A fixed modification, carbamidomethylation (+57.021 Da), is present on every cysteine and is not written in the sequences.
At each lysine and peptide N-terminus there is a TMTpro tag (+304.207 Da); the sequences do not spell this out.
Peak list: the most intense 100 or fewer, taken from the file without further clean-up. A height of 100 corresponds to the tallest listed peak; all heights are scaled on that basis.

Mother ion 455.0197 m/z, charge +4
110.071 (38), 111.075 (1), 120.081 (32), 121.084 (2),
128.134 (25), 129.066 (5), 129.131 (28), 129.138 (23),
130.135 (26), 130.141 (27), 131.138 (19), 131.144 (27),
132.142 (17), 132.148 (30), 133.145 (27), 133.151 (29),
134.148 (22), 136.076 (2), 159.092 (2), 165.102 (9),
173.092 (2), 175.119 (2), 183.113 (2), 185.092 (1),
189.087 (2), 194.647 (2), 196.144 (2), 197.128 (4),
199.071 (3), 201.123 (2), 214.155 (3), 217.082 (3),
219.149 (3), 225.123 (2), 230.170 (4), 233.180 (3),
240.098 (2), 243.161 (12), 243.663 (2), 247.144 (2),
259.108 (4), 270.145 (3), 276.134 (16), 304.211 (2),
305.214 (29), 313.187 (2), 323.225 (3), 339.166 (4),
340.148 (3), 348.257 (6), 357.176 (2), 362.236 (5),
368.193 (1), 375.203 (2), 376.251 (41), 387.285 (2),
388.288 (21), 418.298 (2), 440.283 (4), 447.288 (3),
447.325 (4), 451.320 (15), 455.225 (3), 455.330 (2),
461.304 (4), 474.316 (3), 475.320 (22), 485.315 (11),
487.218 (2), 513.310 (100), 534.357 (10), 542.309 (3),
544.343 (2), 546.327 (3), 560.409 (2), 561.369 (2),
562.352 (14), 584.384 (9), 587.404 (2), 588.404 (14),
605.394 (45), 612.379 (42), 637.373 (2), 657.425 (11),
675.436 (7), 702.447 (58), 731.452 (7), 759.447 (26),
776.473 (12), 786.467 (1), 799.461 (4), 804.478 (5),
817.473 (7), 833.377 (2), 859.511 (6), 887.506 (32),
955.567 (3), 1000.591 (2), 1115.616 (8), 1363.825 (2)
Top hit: AHVFQIDPAT(-h2o)K
Confidence in the match: 90%
Chemical formula: C72[13C]14H135N17[15N]4O21; Precursor mass error: +0.2 ppm; Backbone bonds with an ion: 10 of 10; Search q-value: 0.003; Source protein: Homer protein homolog 3 (Homer3, Q9Z2X5); Neutral mass: 1816.050 Da
Peak labels:
immonium H: 110.071
immonium H M+1: 111.075
immonium F: 120.081
immonium F M+1: 121.084
reporter ion: 128.134
reporter ion: 129.131
reporter ion: 129.138
reporter ion: 130.135
reporter ion: 130.141
reporter ion: 131.138
reporter ion: 131.144
reporter ion: 132.142
reporter ion: 132.148
reporter ion: 133.145
reporter ion: 133.151
reporter ion: 134.148
internal-VF-CO: 219.149
internal-VF: 247.144
internal-FQ: 276.134
whole tag: 305.214
a1: 348.257
internal-QID: 357.176
internal-VFQ: 375.203
b1: 376.251
y1: 451.320
a2: 485.315
b2: 513.310
y2: 534.357
a3: 584.384
y3: 605.394
b3: 612.379
y4: 702.447
a4: 731.452
b4: 759.447
y5-H2O: 799.461
y5: 817.473
a5: 859.511
b5: 887.506
b6: 1000.591
b7: 1115.616

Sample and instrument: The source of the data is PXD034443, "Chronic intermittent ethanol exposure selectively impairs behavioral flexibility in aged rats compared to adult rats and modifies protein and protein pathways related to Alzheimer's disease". The material is from Rattus norvegicus. Protease used: trypsin. Instrument: Q Exactive HF.